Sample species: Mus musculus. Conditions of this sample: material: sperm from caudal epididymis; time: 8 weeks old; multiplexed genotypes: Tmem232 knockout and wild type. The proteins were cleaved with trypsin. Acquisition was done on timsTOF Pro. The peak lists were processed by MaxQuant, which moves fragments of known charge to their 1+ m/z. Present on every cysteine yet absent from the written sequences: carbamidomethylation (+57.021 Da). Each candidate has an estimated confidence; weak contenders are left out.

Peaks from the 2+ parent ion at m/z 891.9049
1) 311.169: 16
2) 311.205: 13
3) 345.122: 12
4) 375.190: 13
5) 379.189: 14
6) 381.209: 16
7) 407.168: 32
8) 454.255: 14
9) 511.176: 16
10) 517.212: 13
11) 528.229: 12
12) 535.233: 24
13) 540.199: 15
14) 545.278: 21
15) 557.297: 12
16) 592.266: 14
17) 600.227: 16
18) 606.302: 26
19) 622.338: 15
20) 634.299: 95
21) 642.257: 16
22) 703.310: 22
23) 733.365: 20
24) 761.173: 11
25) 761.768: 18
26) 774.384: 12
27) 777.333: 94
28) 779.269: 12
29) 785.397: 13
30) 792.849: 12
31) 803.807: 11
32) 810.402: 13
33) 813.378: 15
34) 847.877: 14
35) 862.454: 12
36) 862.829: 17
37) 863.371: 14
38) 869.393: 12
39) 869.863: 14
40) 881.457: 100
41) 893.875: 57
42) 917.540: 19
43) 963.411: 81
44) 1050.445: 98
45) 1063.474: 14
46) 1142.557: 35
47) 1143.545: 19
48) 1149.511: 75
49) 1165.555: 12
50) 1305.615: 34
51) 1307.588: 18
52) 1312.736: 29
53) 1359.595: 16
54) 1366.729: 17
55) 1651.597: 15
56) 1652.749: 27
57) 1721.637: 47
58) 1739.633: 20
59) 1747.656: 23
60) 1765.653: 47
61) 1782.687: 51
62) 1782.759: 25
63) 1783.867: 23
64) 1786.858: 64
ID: MFQAGVVSWGEGCAQR
Certainty: good, 90%
Modified residues: only the fixed ones
Formula: C76H115N23O23S2
Intensity explained: 34%
Cleavages seen: 7 of 15
Organism: Mus musculus
Neutral mass: 1781.795 Da
Residues whose order the peaks leave open: M1-Q3, G10-R16
Labelled peaks:
b3 407.168
y4-NH3 517.212
b5 535.233
b6 634.299
b7 733.365
y7 777.333
y8 963.411
y9 1050.445
y10 1149.511
y12 1305.615
y13-NH3 1359.595